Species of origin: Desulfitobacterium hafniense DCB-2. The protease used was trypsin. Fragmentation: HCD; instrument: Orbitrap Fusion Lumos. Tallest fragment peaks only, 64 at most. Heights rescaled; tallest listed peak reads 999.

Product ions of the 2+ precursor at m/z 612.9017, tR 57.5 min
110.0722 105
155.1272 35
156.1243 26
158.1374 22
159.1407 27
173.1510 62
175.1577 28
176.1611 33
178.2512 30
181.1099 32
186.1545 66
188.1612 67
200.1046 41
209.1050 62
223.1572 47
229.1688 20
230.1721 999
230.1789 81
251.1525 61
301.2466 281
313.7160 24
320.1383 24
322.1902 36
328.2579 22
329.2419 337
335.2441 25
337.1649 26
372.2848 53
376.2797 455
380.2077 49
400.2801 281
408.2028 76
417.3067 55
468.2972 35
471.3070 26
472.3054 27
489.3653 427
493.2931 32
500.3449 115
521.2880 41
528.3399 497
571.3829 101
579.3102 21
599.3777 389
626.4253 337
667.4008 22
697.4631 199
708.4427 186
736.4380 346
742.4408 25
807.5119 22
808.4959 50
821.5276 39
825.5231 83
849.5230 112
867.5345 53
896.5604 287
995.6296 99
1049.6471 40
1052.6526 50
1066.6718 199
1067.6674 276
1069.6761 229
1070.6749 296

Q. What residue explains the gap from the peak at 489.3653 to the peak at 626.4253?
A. A residue mass of 137.0589, that of histidine (H), matches the observed gap of 137.0600.

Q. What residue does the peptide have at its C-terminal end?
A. Lysine, i.e. K.

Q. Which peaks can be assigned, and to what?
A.
376.28,y1 +K[+229.1629]
489.37,y2 +L
626.43,y3 +H
697.46,y4 +A
825.52,y5 +Q
896.56,y6 +A
329.24,b1 +[+229.1629]-V
400.28,b2 +A
528.34,b3 +Q
599.38,b4 +A
736.44,b5 +H
849.52,b6 +L
808.50,y5-NH3
301.25,a1
372.28,a2
500.34,a3
571.38,a4
708.44,a5
821.53,a6
181.11,AH-CO internal
200.10,AQ internal
209.11,AH internal
223.16,HL-CO internal
251.15,HL internal
322.19,AHL internal
337.16,QAH internal
408.20,AQAH internal
110.07,immonium H
230.17,tag ion

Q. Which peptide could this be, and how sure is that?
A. [+229.1629]-VAQAHLK[+229.1629]
Certainty: 0.99

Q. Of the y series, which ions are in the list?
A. y1, y2, y3, y4, y5 and y6.